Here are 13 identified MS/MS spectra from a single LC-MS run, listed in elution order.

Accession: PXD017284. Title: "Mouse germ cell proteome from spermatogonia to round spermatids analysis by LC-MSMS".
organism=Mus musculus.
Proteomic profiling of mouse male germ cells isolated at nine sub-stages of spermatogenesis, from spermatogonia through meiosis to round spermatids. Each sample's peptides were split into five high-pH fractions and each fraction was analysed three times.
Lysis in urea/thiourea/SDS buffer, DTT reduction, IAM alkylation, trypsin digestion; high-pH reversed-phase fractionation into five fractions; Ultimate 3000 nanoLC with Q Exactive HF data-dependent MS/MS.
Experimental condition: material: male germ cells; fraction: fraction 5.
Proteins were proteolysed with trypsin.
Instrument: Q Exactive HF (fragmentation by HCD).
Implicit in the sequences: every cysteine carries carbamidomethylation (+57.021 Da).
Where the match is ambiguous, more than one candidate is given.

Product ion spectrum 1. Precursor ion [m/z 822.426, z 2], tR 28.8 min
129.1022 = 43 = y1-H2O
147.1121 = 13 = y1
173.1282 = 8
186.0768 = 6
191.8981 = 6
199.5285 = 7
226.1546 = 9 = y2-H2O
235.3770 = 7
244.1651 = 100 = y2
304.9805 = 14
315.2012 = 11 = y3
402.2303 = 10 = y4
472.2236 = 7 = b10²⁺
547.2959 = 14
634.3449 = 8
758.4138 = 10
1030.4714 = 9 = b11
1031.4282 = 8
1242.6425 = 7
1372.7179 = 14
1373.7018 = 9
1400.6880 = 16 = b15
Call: RPAMGSASQGSLVSAPK
How sure: 90%
Alternative assignments: none in contention
Intensity explained: 65%

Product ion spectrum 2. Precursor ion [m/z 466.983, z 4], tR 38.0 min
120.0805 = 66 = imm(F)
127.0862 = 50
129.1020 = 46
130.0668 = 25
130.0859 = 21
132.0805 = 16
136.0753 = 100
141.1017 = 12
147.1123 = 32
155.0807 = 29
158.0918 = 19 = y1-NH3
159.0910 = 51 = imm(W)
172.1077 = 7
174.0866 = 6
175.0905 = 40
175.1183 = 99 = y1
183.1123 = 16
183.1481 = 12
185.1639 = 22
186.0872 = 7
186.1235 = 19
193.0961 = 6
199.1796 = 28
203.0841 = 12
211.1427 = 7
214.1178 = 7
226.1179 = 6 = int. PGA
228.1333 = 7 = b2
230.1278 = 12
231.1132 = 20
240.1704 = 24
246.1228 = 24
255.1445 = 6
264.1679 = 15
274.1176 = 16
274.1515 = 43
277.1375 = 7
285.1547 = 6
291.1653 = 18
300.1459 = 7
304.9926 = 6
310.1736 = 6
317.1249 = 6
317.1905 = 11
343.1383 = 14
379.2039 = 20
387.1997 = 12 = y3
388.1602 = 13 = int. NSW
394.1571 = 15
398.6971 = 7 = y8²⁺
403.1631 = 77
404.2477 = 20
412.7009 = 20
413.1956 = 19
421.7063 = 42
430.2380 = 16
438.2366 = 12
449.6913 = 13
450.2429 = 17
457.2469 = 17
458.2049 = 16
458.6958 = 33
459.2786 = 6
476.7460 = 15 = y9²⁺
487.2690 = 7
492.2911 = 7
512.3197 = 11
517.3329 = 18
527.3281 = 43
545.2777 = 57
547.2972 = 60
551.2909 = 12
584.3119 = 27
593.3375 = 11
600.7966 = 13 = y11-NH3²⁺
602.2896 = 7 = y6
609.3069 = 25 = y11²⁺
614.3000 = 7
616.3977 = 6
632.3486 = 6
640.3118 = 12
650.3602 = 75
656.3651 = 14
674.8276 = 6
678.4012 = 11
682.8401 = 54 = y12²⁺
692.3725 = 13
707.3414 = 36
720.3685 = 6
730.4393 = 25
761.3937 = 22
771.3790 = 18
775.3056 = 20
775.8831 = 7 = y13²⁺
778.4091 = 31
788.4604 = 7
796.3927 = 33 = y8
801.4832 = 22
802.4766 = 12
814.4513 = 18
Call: LNSWFQHRPPGASPDR
How sure: 99%
Alternative assignments: none in contention
Intensity explained: 20%

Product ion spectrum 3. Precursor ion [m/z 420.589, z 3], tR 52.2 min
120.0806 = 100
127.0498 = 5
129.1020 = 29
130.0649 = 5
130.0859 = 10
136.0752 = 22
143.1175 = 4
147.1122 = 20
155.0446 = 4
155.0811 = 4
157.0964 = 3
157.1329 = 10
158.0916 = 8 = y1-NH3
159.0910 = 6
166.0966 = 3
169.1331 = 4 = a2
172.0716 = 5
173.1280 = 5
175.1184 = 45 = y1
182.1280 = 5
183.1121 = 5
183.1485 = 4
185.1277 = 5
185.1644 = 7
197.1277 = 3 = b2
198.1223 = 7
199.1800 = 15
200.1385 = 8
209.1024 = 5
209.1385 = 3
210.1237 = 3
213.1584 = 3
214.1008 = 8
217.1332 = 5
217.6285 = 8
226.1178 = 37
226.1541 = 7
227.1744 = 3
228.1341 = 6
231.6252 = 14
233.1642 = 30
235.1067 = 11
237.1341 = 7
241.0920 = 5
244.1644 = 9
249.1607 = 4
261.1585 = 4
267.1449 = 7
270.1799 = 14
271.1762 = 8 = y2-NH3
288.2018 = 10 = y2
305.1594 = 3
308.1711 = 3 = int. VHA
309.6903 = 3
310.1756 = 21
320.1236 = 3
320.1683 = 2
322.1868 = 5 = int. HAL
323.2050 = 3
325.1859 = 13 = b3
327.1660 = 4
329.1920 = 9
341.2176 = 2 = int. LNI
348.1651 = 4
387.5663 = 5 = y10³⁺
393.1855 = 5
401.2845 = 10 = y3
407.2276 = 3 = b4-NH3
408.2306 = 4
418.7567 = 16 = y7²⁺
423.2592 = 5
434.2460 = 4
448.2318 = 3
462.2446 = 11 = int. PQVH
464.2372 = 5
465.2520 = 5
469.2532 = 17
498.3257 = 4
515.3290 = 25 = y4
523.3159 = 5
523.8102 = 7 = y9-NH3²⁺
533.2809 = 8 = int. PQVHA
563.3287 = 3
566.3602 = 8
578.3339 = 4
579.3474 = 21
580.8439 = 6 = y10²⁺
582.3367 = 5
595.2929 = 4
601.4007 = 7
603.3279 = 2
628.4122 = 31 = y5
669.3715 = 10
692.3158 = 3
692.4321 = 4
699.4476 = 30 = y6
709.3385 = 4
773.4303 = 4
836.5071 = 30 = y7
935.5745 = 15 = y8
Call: VPQVHALNILR
How sure: 99%
Alternative assignments: none in contention
Intensity explained: 30%

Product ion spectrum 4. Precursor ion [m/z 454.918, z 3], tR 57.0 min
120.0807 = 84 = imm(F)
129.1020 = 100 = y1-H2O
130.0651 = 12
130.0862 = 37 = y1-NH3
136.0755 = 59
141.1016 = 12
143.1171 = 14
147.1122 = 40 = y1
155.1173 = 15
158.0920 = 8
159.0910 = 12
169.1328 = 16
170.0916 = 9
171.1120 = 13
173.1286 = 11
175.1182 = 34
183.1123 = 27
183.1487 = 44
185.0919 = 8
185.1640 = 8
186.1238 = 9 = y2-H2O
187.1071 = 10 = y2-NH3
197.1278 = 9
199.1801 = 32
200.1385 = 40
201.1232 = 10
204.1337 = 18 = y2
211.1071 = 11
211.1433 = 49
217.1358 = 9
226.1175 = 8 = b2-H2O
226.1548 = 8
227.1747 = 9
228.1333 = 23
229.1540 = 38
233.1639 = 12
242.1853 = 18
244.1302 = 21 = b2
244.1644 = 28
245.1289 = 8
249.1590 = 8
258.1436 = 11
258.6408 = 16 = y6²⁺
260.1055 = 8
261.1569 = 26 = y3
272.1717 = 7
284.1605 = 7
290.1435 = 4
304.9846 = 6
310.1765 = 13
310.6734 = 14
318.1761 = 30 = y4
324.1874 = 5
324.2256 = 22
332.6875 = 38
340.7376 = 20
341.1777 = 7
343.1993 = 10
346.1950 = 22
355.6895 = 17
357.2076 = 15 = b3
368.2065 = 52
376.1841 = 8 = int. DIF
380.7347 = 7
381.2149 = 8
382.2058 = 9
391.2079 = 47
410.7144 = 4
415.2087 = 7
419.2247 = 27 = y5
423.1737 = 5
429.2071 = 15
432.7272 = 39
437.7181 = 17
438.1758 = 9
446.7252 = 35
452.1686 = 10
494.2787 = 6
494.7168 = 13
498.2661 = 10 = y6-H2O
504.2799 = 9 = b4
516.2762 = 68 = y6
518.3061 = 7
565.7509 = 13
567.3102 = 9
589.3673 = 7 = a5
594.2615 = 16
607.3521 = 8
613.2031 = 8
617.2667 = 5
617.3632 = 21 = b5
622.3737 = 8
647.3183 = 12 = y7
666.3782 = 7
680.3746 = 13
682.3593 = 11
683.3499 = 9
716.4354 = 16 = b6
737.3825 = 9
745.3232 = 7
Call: KDIFLVMPTGGGK
How sure: 99%
Alternative assignments: none in contention
Intensity explained: 32%

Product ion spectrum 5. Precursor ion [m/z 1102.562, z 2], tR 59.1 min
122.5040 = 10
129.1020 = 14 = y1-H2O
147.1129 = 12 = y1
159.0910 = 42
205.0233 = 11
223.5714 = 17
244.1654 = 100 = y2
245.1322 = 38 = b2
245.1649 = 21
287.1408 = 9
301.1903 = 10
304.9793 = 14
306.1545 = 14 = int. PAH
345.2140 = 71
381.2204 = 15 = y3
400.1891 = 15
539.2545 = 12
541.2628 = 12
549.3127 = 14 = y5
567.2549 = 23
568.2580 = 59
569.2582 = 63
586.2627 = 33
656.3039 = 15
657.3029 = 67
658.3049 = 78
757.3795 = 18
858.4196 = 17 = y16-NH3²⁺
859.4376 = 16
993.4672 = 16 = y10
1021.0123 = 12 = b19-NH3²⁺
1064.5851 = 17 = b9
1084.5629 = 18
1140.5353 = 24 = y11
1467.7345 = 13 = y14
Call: MLINQHTLLFGGDTNPAHPK
How sure: 90%
Alternative assignments: none in contention
Intensity explained: 32%

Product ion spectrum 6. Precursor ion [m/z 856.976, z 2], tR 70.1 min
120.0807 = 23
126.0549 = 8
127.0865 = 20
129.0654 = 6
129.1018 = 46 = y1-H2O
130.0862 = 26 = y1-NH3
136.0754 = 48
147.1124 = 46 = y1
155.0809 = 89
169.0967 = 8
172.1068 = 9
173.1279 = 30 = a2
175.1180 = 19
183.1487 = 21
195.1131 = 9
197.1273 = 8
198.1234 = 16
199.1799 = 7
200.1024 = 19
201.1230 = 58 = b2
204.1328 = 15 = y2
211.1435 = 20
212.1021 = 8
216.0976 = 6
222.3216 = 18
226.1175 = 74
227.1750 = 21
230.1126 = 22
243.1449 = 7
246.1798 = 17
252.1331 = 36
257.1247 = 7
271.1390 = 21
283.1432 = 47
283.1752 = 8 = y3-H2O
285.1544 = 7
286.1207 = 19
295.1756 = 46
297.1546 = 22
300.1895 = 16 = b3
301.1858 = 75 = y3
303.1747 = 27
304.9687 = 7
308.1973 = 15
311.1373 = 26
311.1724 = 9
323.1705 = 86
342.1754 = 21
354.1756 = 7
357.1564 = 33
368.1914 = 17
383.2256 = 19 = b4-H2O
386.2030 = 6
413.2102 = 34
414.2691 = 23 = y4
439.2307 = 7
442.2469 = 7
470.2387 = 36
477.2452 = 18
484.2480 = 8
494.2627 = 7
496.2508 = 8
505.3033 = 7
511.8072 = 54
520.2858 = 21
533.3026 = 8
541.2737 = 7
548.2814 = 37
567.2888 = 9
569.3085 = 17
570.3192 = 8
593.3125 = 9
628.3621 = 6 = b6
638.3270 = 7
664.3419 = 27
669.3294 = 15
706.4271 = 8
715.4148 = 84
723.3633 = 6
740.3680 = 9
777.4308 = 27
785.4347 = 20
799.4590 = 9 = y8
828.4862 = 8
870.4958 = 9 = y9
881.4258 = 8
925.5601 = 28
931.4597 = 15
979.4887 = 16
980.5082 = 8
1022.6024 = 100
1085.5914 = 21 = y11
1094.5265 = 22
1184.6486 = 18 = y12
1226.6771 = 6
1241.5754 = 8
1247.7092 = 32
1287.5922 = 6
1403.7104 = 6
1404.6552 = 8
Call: SLVTQVSQATGVQLPGK
How sure: 99%
Alternative assignments: none in contention
Intensity explained: 20%
Probably mixed in: GAAAAAAGQAGTVPPGAPGAPPLPGMAIVK (3+), giving b2 (129.0654) | b3 (200.1024) | y2 (246.1798) | b4 (271.1390) | b5 (342.1754) | b6 (413.2102) | b7 (484.2480) | b9 (669.3294) | y7 (715.4148) | b10 (740.3680) | y10 (1022.6024) | y13 (1247.7092)

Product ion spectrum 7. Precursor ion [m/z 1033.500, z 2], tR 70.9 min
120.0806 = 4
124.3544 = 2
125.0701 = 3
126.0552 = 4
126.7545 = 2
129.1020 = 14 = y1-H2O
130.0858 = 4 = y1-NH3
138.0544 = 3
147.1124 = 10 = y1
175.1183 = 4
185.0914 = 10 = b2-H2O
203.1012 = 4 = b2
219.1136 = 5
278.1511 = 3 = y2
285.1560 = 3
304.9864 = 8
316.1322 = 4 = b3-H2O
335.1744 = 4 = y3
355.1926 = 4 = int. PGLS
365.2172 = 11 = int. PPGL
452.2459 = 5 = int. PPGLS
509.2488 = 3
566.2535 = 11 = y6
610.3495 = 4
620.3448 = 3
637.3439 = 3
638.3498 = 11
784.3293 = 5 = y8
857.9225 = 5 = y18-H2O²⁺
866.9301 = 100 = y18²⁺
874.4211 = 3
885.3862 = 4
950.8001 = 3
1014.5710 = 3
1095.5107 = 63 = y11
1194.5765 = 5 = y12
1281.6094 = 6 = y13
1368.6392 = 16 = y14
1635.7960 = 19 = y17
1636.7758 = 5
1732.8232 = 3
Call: TTMPPGLSSVPLTSMGSSGMK
How sure: 99%
Alternative assignments: none in contention
Intensity explained: 79%

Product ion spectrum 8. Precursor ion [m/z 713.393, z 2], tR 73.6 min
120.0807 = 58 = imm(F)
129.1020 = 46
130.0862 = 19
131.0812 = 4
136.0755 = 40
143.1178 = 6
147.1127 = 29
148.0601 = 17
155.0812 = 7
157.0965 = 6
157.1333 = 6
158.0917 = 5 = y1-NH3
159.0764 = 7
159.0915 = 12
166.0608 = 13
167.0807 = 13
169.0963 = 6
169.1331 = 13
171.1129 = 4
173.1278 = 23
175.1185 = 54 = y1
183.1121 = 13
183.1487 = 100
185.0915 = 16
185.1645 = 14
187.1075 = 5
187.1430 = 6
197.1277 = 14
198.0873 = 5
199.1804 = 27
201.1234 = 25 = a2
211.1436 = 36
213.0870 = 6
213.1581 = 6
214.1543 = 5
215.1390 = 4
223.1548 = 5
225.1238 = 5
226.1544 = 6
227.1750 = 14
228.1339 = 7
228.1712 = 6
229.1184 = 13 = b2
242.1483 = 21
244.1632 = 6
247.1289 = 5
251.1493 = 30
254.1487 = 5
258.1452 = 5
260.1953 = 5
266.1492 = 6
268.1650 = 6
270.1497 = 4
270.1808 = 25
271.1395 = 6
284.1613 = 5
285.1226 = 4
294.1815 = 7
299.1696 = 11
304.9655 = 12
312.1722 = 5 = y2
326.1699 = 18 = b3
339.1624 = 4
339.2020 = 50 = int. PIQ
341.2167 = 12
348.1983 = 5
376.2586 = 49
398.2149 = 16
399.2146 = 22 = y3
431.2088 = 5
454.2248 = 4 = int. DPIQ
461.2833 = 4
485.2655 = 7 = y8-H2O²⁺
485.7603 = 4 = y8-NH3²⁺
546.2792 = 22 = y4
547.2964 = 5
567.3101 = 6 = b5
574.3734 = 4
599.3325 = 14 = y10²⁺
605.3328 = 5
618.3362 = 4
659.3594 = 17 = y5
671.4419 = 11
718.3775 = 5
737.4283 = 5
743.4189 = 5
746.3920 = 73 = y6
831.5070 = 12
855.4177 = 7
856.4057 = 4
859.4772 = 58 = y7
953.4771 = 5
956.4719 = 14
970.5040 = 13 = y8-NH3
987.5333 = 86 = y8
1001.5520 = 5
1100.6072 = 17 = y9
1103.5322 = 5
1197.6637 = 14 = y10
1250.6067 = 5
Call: LDPIQLSIFSHR
How sure: 99%
Alternative assignments: none in contention
Intensity explained: 39%

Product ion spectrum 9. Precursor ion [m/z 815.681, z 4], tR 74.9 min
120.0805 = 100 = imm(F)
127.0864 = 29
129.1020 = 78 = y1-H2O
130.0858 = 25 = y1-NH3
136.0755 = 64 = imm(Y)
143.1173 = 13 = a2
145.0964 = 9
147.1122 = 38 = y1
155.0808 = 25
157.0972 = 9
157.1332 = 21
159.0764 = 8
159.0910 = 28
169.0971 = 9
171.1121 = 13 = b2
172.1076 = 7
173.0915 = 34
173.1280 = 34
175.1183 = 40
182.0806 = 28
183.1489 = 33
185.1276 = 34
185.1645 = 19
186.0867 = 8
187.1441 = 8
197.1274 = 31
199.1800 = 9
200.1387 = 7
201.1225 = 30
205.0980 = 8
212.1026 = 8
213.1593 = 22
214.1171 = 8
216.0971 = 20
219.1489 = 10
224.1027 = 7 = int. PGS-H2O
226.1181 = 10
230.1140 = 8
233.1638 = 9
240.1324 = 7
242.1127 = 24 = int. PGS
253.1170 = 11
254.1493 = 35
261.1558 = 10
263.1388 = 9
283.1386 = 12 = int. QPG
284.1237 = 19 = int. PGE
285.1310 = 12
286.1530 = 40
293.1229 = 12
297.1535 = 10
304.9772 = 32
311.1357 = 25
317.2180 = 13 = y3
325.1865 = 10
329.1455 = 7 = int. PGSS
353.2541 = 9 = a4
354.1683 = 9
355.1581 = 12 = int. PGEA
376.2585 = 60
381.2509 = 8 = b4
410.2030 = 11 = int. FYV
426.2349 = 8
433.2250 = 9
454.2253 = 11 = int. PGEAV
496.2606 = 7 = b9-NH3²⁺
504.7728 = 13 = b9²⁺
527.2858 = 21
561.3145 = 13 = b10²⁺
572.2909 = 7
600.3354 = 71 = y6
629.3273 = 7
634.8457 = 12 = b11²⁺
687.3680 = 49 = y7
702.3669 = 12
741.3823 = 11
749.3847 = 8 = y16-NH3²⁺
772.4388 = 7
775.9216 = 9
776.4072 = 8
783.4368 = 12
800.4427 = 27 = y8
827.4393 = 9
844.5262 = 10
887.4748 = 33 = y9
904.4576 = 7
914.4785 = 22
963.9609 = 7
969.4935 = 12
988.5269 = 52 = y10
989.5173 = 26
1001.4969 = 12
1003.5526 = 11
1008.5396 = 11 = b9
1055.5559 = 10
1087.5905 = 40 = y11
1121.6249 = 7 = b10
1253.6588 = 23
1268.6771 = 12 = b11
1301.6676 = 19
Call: IGPIKNEQQLFYVSQPGSSVVTSLSPGEAVK
How sure: 90%
Alternative assignments: none in contention
Intensity explained: 42%

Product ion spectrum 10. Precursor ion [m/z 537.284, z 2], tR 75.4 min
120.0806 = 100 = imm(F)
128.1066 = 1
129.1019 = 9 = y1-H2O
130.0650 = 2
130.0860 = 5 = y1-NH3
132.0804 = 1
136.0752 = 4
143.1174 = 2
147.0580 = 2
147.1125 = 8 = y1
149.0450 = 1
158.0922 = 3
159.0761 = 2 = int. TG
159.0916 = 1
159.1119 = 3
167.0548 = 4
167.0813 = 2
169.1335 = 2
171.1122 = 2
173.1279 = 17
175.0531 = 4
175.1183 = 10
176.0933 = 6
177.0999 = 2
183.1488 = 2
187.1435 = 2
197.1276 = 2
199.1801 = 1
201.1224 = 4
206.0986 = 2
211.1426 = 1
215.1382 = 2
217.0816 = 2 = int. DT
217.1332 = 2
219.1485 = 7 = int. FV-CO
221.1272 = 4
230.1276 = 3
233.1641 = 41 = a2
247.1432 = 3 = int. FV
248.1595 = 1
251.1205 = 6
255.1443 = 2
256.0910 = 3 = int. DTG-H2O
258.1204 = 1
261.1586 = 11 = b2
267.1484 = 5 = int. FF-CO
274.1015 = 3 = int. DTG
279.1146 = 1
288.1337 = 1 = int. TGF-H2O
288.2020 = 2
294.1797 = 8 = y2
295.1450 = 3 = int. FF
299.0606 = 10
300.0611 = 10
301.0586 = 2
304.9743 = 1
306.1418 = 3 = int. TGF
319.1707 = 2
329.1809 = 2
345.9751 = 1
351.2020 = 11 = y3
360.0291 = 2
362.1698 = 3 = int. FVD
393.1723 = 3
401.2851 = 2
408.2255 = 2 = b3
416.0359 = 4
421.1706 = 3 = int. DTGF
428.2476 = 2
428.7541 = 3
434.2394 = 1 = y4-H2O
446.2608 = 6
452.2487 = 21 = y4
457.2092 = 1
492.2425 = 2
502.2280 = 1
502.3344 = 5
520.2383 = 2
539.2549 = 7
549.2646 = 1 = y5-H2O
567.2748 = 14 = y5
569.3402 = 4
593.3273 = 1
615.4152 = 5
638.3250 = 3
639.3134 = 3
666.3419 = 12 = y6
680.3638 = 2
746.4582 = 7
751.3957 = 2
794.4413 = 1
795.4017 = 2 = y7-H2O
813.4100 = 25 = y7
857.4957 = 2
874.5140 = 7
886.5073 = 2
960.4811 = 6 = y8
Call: LFFVDTGFK
How sure: 99%
Alternative assignments: none in contention
Intensity explained: 59%

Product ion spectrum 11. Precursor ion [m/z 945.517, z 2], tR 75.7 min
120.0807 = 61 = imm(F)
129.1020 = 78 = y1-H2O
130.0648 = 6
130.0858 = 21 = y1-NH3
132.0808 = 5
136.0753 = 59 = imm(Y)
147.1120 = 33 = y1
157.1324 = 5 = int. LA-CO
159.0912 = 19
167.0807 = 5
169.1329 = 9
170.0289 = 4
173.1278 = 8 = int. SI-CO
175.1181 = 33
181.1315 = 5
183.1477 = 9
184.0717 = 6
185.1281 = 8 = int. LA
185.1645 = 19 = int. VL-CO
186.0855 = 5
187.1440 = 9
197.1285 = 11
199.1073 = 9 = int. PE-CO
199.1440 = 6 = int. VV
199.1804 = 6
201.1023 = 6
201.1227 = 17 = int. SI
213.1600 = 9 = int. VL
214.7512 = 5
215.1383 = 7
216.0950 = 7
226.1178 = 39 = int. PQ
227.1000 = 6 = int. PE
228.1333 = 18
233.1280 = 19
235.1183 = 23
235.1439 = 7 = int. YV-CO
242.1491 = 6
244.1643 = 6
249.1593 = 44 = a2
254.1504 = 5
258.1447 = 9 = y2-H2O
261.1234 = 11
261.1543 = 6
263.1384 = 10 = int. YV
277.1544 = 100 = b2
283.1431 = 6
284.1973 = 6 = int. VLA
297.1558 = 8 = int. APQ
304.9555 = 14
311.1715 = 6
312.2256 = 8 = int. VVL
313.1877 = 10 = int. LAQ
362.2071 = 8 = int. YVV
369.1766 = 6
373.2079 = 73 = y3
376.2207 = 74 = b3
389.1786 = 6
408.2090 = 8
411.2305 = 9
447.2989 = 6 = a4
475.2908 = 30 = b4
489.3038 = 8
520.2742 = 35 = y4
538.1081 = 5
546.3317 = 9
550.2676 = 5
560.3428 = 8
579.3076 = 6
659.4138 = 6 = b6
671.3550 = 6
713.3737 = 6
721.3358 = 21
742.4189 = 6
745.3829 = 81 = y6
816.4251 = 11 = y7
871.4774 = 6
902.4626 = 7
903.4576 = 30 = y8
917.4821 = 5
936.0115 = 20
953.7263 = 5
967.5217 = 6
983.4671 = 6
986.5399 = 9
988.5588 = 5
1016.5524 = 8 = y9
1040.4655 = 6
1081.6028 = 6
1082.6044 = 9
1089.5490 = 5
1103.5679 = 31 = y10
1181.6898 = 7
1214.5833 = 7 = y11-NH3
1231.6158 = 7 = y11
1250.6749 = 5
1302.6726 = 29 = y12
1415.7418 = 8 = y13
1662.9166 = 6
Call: IYVVLAQSISAPQFPEK
How sure: 99%
Alternative assignments: none in contention
Intensity explained: 67%

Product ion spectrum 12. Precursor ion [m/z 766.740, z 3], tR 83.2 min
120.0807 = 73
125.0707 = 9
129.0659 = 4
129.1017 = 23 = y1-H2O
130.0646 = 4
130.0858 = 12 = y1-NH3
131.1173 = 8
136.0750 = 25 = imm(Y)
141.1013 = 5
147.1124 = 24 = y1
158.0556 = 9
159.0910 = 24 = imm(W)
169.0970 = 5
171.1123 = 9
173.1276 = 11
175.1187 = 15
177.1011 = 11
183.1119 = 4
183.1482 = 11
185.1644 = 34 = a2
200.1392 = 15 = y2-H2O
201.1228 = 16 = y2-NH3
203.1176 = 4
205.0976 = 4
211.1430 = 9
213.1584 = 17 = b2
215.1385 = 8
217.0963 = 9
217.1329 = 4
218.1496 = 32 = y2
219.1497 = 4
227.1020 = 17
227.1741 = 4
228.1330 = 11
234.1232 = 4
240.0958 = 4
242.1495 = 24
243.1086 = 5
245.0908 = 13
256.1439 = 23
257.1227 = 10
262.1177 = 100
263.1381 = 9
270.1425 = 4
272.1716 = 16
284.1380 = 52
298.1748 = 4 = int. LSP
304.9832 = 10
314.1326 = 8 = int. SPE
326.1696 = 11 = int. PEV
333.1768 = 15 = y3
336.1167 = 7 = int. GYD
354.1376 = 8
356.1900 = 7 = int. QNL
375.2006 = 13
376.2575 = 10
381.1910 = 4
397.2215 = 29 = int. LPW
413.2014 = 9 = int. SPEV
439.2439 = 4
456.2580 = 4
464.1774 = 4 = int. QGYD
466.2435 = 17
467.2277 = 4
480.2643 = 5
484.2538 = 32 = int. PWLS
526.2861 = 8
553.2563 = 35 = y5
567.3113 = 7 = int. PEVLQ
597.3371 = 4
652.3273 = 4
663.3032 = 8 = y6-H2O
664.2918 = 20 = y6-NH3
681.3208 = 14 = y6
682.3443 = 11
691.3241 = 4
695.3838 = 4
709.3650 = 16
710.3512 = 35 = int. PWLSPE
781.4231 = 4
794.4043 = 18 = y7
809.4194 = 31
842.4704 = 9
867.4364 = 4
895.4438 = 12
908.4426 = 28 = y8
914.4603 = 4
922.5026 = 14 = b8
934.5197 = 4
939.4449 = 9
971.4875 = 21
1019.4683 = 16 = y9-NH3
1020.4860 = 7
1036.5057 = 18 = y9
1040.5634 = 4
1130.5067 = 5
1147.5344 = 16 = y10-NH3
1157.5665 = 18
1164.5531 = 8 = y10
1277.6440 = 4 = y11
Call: VLPWLSPEVLQQNLQGYDAK
How sure: 99%
Alternative assignments: none in contention
Intensity explained: 43%

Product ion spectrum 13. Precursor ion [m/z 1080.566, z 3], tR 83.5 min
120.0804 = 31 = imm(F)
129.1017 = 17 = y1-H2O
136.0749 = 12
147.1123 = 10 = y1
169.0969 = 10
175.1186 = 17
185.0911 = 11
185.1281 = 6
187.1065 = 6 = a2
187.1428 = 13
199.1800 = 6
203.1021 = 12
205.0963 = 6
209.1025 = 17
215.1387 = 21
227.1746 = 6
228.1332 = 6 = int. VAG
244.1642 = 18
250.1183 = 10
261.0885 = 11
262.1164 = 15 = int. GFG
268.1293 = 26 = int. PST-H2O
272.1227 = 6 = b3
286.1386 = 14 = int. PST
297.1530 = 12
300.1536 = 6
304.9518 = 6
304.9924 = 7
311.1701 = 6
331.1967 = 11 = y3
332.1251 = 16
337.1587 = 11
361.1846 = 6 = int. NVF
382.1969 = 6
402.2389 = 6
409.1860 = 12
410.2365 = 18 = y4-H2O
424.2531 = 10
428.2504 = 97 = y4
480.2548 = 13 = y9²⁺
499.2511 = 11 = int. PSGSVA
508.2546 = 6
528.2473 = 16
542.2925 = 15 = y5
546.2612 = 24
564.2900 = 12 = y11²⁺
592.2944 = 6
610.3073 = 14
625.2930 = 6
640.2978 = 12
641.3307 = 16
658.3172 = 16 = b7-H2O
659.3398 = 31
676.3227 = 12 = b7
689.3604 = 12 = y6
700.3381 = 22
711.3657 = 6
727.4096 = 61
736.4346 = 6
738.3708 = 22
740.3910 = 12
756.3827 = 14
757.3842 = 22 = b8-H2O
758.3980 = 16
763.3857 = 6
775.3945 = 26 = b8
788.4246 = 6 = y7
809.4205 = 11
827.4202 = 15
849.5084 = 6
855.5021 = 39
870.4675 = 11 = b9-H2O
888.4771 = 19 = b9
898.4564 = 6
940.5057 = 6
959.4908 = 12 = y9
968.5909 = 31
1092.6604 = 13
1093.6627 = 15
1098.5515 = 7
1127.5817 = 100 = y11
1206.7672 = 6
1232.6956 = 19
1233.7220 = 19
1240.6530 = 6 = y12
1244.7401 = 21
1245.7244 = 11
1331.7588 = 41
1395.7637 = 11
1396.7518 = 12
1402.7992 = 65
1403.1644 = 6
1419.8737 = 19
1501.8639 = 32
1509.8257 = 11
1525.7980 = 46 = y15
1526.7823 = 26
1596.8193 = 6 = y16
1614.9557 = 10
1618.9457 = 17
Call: DVGFGSLVLPSGSVAGSLAPSTLPAGNVFNPPSK
How sure: 90%
Alternative assignments: none in contention
Intensity explained: 37%
Probably mixed in: TLMEALVASYLIKPEVQVR (2+), giving y1 (175.1186) | b2 (215.1387) | b5 (546.2612) | b6 (659.3398) | y6 (727.4096) | y7 (855.5021) | y8 (968.5909) | y11 (1331.7588) | y12 (1402.7992) | y13 (1501.8639) | y14 (1614.9557)